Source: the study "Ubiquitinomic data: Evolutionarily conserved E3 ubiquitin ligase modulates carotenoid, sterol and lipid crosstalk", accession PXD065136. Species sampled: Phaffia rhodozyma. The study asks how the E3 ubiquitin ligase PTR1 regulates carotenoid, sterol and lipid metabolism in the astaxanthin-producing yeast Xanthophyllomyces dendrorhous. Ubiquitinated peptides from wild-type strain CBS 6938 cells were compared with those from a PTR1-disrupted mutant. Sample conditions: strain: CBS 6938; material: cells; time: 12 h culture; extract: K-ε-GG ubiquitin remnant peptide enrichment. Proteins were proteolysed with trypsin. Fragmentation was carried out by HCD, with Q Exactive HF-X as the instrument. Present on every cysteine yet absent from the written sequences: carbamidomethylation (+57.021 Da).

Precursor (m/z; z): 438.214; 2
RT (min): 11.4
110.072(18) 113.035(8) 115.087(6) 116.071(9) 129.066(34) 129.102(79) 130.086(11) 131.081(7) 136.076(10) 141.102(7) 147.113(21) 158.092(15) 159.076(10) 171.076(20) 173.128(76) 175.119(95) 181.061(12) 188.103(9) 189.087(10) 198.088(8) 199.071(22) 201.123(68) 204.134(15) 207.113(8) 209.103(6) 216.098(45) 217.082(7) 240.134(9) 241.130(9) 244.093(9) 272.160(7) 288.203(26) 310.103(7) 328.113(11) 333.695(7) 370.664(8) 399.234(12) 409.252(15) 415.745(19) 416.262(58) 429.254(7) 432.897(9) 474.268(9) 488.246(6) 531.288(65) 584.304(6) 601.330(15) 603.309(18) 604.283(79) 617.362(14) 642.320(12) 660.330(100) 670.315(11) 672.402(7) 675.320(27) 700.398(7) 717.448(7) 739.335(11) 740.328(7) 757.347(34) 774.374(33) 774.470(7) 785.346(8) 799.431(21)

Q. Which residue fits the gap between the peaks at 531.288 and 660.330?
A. Subtraction gives 129.042, which matches the residue mass of glutamate (E) (129.043).

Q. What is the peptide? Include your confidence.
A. TNEDQLR
Confidence in the match: 0.99

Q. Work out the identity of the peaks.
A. 660.330 y5, 175.119 y1, 531.288 y4, 416.262 y3, 216.098 b2, 757.347 y6-17, 774.374 y6, 288.203 y2, 199.071 b2-17, 158.092 y1-17, 399.234 y3-17, 642.320 y5-18, 328.113 b3-17, 188.103 a2, 244.093 NE internal, 198.088 b2-18

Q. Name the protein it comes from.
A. Nuclear localization sequence binding protein (A0A0F7SP83), residues 167 to 173.